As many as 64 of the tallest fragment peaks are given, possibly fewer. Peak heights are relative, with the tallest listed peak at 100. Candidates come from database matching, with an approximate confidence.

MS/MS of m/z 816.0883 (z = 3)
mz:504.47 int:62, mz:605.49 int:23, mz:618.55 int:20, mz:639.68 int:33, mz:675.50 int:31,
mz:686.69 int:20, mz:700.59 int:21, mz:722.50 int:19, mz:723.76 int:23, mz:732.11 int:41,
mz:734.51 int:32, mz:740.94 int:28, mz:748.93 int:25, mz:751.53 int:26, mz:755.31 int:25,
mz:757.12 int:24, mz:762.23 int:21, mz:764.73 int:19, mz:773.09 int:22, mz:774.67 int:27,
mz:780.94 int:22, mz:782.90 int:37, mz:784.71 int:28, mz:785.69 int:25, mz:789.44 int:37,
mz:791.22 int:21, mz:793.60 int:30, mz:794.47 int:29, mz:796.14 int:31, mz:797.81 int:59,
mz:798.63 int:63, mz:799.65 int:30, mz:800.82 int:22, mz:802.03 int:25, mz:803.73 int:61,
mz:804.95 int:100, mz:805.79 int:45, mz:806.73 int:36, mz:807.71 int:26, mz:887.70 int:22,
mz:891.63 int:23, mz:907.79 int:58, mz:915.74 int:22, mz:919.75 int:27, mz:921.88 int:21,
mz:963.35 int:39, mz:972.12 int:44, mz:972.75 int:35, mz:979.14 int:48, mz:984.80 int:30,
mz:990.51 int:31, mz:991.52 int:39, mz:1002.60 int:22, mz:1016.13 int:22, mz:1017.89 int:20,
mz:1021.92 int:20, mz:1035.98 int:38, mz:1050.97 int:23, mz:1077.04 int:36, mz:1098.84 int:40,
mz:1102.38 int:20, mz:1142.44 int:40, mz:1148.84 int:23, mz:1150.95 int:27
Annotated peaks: 504.47 (y4), 605.49 (y5), 734.51 (y6), 984.80 (y8), 1098.84 (y9), 1017.89 (y18++), 1148.84 (b11), 639.68 (b12++), 732.11 (b14++), 921.88 (b17++), 972.12 (b18++), 1077.04 (b20++), 1150.95 (b21++)
Hits:
#1 IIDAIHN(deam)GSLLEANYSETPIFK (75%)

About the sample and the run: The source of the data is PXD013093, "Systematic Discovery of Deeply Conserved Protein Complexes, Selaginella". This one is from Selaginella moellendorffii. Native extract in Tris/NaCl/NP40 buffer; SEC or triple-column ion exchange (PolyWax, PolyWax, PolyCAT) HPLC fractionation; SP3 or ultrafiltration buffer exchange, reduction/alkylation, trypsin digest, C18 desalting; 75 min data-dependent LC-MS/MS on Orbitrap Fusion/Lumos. Proteins were digested with trypsin. Instrument: Orbitrap Fusion Lumos. Fragment m/z values are accurate only to about 0.5.